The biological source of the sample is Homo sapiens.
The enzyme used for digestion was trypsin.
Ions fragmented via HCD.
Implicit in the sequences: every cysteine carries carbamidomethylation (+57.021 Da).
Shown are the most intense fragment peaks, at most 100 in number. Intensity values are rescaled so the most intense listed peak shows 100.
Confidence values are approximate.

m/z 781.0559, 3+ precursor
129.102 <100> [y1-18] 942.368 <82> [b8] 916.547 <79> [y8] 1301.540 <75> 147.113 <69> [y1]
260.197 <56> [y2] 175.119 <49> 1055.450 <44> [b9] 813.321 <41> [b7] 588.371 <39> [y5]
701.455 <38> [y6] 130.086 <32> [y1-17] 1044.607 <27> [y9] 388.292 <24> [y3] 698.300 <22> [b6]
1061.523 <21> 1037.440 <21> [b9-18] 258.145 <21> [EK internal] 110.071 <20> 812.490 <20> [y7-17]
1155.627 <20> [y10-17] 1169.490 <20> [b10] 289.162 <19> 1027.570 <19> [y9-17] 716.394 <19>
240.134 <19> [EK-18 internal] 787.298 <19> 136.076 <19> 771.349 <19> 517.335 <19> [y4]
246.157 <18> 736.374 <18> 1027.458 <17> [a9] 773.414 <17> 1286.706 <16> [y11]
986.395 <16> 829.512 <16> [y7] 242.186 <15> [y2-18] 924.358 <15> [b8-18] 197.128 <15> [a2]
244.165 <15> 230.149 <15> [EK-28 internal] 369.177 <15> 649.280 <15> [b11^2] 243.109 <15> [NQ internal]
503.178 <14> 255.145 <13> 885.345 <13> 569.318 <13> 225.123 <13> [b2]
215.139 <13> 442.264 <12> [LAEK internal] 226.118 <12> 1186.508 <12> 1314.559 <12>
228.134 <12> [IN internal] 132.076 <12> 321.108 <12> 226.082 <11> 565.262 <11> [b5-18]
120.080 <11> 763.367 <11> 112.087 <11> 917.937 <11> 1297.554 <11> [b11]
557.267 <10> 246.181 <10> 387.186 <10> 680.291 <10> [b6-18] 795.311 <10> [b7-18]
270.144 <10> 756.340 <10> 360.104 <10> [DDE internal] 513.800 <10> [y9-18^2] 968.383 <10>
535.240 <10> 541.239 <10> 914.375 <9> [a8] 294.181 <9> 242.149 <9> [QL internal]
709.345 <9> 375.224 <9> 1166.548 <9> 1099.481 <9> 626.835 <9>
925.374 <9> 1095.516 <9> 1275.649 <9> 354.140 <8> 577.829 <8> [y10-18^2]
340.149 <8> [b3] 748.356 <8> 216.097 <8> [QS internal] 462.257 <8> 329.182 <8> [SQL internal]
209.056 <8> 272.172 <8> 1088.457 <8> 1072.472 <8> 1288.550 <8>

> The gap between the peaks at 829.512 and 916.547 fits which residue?
The peaks are 87.035 apart, matching serine (S) with residue mass 87.032.

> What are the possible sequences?
[-17.0265]-QLDDKDDEINQQSQLAEKLK, probability 0.99

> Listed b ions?
b2, b3, b6, b7, b8, b9, b10 and b11.

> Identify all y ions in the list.
y1, y2, y3, y4, y5, y6, y7, y8, y9 and y11.